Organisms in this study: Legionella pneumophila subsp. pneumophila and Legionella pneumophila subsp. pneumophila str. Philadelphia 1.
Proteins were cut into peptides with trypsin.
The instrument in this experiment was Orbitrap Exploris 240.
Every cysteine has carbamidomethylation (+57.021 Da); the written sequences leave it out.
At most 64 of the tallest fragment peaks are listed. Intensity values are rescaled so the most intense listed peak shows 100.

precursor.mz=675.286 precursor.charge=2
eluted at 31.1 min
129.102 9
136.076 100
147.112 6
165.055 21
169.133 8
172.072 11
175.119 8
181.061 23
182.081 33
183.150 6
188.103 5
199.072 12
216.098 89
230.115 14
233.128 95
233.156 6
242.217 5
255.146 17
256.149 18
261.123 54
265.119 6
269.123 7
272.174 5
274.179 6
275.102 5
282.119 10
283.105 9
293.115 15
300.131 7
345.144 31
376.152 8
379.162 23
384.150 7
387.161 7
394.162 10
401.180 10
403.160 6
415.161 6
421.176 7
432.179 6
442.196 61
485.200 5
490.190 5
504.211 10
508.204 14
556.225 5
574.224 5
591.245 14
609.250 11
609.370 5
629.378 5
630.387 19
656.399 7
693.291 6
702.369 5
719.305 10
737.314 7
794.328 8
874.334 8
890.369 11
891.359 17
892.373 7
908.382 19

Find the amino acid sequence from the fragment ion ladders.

For precursor m/z 675.286 and charge 2+: neutral mass 1348.557 Da.

y ions: C-terminus first, starting mass water plus a proton (19.018):
y1 182.081: +163.063 = Y
y2 345.144: +163.063 = Y
y3 442.196: +97.052 = P
The gap from the last y ion to the whole peptide (MH+) is 907.37, which corresponds to unidentified residues

b ladder as read from the N-terminus, with a proton (1.007) as the base:
b2 216.098: +215.091 = a mass that would fit N + T, or Q + S
b3 379.162: +163.064 = Y
b4 508.204: +129.042 = E
b5 609.250: +101.046 = T
b6 737.314: +128.064 = Q
b7 794.328: +57.014 = G
b8 908.382: +114.054 = N
Subtracting water and the last b ion from MH+: 423.17 = unidentified residues

These singly charged ions give only part of the sequence: [gap 215.091]YETQGNPYY.

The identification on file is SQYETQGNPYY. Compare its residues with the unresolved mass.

215.091 Da is SQ, whose residues add up to 215.091.
Peptide mass: 1348.557 Da (calculated).

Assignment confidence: almost certain, 99%
Peak identities: 136.076 [immonium Y]; 172.072 [internal-GN]; 182.081 [y(1)]; 188.103 [a(2)]; 199.072 [b(2)-NH3]; 216.098 [b(2)]; 230.115 [internal-TQ]; 233.128 [internal-PY-CO]; 261.123 [internal-PY]; 265.119 [internal-YE-CO]; 269.123 [internal-GNP]; 275.102 [internal-YE-H2O]; 293.115 [internal-YE]; 300.131 [internal-QGN]; 345.144 [y(2)]; 376.152 [internal-YET-H2O]; 379.162 [b(3)]; 394.162 [internal-YET]; 401.180 [internal-TQGN]; 442.196 [y(3)]; 490.190 [b(4)-H2O]; 508.204 [b(4)]; 591.245 [b(5)-H2O]; 609.250 [b(5)]; 719.305 [b(6)-H2O]; 737.314 [b(6)]; 794.328 [b(7)]; 890.369 [b(8)-H2O]; 908.382 [b(8)]